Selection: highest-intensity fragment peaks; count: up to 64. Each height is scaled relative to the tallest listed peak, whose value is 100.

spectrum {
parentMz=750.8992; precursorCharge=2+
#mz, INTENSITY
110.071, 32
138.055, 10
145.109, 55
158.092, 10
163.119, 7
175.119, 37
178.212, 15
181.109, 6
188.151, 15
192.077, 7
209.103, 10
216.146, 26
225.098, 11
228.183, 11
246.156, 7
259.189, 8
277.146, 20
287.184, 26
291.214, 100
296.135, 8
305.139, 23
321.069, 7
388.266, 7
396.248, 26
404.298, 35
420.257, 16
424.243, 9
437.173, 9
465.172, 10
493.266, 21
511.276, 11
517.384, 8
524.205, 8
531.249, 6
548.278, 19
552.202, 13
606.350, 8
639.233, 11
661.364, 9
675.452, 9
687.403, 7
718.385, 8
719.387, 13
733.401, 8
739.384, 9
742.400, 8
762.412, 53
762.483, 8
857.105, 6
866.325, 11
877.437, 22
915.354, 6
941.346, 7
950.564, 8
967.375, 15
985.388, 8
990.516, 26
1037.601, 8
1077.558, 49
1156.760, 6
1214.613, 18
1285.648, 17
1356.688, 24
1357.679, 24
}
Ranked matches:
1. (itraq4)-AAHSIDTLGSASAR (99%)
Monoisotopic mass: 1499.7814 Da | Mass error: +1.6 ppm | Bond coverage: 10 of 13 | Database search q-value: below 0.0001 | Order taken from the database: G9-S12
Peak labels: H immonium = 110.07; intact tag = 145.11; y1-NH3 = 158.09; y1 = 175.12; int(AH-CO) = 181.11; a1 = 188.15; int(AH) = 209.10; b1 = 216.15; int(HS) = 225.10; y2 = 246.16; a2 = 259.19; b2 = 287.18; int(AHS) = 296.14; a3 = 396.25; b3 = 424.24; b4-H2O = 493.27; b4 = 511.28; y6-NH3 = 531.25; y6 = 548.28; b5-H2O = 606.35; y7 = 661.36; b6 = 739.38; y8 = 762.41; y9 = 877.44; y10 = 990.52; y11 = 1077.56; y12 = 1214.61; y13 = 1285.65

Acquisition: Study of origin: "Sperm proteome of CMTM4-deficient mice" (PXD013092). Sample: Mus musculus. Sample details: material: sperm; itraq mix: Cmtm4 knockout and wild type. Protease: trypsin. Measurements were performed with Q Exactive as the instrument.